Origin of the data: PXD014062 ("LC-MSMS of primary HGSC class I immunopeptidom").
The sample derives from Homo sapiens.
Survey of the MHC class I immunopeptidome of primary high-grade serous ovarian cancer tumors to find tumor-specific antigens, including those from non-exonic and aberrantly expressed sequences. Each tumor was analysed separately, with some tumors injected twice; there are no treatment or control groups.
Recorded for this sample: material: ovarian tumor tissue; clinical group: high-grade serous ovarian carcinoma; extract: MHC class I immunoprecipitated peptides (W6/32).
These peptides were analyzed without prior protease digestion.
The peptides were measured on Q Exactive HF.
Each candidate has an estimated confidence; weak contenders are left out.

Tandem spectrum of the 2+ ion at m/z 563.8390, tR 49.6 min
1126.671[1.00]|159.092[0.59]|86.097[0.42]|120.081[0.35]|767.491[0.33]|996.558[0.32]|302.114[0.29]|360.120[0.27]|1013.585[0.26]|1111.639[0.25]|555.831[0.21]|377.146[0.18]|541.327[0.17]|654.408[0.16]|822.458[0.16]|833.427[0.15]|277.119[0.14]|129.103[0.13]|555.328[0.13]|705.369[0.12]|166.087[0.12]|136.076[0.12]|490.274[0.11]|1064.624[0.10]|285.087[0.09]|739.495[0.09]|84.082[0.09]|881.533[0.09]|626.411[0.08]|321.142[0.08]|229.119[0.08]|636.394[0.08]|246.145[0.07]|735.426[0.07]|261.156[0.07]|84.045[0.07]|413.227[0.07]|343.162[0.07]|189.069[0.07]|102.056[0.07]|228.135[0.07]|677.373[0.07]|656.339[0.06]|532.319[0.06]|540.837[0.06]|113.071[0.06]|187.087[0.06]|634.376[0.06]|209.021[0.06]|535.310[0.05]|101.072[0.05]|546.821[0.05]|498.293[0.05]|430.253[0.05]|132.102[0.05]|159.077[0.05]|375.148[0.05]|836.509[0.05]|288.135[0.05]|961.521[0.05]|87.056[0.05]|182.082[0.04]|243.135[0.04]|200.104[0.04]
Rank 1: RQQKILNNL (99%)
Modified residues: none | Chemical formula: C48H87N17O14 | Share of listed intensity explained: 38% | Backbone bonds with an ion: 6 of 8 | Protein match: F-box only protein 21 (FBXO21, O94952) | Location: 174-182 | Taxon: Homo sapiens | Neutral mass: 1125.663 Da
Peak identities:
| m/z | ion |
|---|---|
| 132.10 | y1 |
| 246.15 | y2 |
| 413.23 | b3 |
| 541.33 | b4 |
| 654.41 | b5 |
| 767.49 | b6 |
| 881.53 | b7 |
| 498.29 | b8++ |
| 228.14 | y2-H2O |
| 229.12 | y2-NH3 |
| 343.16 | y3-NH3 |
| 636.39 | b5-H2O |
| 626.41 | a5 |
| 739.50 | a6 |
| 555.33 | precursor-NH3++ |
| 1126.67 | precursor |
| 84.05 | imm. Q-NH3 |
| 84.08 | imm. K-NH3 |
| 86.10 | imm. L/I |
| 87.06 | imm. N |
| 101.07 | imm. Q |
Probably co-isolated: GTFSTVTSTVK, charge 2, m/z 564.30; its peaks: b2 159.08, y5 535.31, y6 634.38, y7 735.43, y8 822.46